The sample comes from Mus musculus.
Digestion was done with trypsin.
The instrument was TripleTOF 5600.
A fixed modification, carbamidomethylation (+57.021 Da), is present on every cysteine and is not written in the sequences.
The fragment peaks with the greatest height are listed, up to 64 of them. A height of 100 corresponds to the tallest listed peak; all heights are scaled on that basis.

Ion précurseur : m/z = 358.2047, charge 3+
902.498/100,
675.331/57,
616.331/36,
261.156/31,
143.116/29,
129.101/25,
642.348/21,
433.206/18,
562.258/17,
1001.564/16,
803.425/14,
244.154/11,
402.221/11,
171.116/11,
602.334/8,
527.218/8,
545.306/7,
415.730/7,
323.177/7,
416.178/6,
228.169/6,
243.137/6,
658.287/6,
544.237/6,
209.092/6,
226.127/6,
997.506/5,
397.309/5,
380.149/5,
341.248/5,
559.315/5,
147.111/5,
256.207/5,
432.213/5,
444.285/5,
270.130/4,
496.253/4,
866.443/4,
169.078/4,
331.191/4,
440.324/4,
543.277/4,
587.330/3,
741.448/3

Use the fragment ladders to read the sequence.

The precursor ion (m/z 358.2047, charge 3+) has a neutral mass of 1071.592 Da.

y series, reading in from the C-terminus, initial value water plus a proton (19.018):
y1 147.111: +128.093 = K
y2 261.156: +114.045 = N
y4 433.206: +172.050 = a gap that may be D + G (this step gives no order)
y5 562.258: +129.052 = E
y6 675.331: +113.073 = L/I
y7 803.425: +128.094 = K
y8 902.498: +99.073 = V
y9 1001.564: +99.066 = V
From the end of the y ladder to the whole peptide (MH+): 71.04 = A

Reading, N- to C-terminus: AVVKLE[gap 172.050]NK (unresolved stretches are given as masses). Mass does not tell L from I, so L stands for either.

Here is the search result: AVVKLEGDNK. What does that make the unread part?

172.050: GD, 172.048 by calculation
Total: 1071.592 Da calculated, 1071.592 Da from the precursor.

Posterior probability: 99%
Fragment assignments: a2 143.12 | y1 147.11 | b2 171.12 | int. VK 228.17 | y2 261.16 | y7 2+ 402.22 | y4-NH3 416.18 | y4 433.21 | int. VVKL 440.32 | y5-H2O 544.24 | y5 562.26 | y6 675.33 | y7 803.43 | y8 902.50 | y9 1001.56